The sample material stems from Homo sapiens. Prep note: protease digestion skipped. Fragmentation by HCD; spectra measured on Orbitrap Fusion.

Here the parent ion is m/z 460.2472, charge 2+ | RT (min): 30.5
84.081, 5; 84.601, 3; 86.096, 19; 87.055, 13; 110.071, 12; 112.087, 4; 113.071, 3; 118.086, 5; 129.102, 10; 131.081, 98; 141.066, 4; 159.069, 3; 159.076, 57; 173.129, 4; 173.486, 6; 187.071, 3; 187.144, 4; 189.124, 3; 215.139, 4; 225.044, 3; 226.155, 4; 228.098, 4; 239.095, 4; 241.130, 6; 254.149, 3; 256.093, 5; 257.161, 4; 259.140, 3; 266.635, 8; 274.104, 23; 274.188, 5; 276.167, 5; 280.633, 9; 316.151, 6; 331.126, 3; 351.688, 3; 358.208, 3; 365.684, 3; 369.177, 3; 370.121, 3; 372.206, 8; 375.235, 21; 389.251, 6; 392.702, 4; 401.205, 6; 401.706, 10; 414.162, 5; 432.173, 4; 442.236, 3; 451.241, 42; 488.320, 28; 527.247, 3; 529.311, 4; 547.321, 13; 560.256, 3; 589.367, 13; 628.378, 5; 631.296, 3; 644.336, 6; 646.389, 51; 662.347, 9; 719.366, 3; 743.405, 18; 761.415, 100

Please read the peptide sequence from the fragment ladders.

Converting the precursor at m/z 460.2472 (2+) to neutral mass gives 918.480 Da.

y series from the C-terminal end, starting value H2O + H+ (19.018):
y1 118.086: +99.068 = V
y2 274.188: +156.102 = R
y3 375.235: +101.047 = T
y4 488.320: +113.085 = L/I
y5 589.367: +101.047 = T
y6 646.389: +57.022 = G
y7 761.415: +115.026 = D
The last y ion falls 158.07 short of MH+, which corresponds to tentatively A + S, or G + T, order unknown

Starting from a proton (1.007), the b series reads from the N-terminus:
b2 159.076: +158.069 = tentatively A + S, or G + T, order unknown
b3 274.104: +115.028 = D
b4 331.126: +57.022 = G
b5 432.173: +101.047 = T

Partial sequence: (158.069 Da)DGTLTRV. L is written for L/I.

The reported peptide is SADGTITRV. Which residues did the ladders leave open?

SA weighs 158.069, for the gap of 158.069.
The peptide's calculated mass is 918.477 Da.

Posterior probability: 0.99
Marked peaks: 86.096 [Imm-L/I], 112.087 [Imm-R-NH3], 118.086 [y1], 131.081 [a2], 141.066 [b2-H2O], 159.076 [b2], 187.071 [internal AD], 187.144 [internal TI-CO], 215.139 [internal TI], 256.093 [b3-H2O], 257.161 [y2-NH3], 274.104 [b3], 274.188 [y2], 331.126 [b4], 358.208 [y3-NH3], 372.206 [y7-H2O++], 375.235 [y3], 392.702 [b8-H2O++], 401.706 [b8++], 414.162 [b5-H2O], 432.173 [b5], 451.241 [precursor-H2O++], 488.320 [y4], 527.247 [b6-H2O], 589.367 [y5], 628.378 [y6-H2O], 646.389 [y6], 743.405 [y7-H2O], 761.415 [y7]